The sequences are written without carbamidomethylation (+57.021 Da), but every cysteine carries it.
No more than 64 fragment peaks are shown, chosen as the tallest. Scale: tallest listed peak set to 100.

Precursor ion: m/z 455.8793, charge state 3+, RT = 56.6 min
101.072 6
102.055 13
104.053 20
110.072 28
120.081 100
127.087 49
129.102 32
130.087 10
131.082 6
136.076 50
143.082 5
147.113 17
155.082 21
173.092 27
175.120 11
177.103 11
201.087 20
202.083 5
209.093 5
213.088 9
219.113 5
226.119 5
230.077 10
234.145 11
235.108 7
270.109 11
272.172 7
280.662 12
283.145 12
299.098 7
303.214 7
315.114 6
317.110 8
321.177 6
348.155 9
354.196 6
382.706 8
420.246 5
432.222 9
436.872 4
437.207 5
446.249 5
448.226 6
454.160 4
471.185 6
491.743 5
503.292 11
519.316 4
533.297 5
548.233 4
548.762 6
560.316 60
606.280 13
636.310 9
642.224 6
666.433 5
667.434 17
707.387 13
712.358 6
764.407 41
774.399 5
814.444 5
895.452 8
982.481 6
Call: GPDNSMGFGAERK, probability 99%
Modifications: none | Chemical formula: C56H88N18O20S | Error: +1.3 ppm | Cleavages seen: 11 of 12 | Protein's organism: Homo sapiens | Precursor neutral mass: 1364.616 Da
Explained peaks: 102.055 is imm. E, 104.053 is imm. M, 120.081 is imm. F, 127.087 is a2, 129.102 is y1-H2O, 130.087 is y1-NH3, 147.113 is y1, 155.082 is b2, 173.092 is AE-CO internal, 201.087 is AE internal, 202.083 is NS internal, 213.088 is PD internal, 230.077 is DN internal, 270.109 is b3, 280.662 is y5^2, 299.098 is DNS-H2O internal, 303.214 is y2, 317.110 is DNS internal, 354.196 is y6^2, 382.706 is y7^2, 436.872 is y12^3, 437.207 is y12^3 iso1, 448.226 is y8^2, 454.160 is b5-NH3, 471.185 is b5, 491.743 is y9^2, 503.292 is y4, 548.762 is y10^2, 560.316 is y5, 606.280 is y11^2, 642.224 is b7-NH3, 707.387 is y6, 764.407 is y7, 895.452 is y8, 982.481 is y9

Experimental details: Sample species: Homo sapiens. Conditions of this sample: material: high-grade serous ovarian tumour tissue; clinical group: high-grade serous ovarian cancer. Protease: trypsin. Fragmentation = HCD.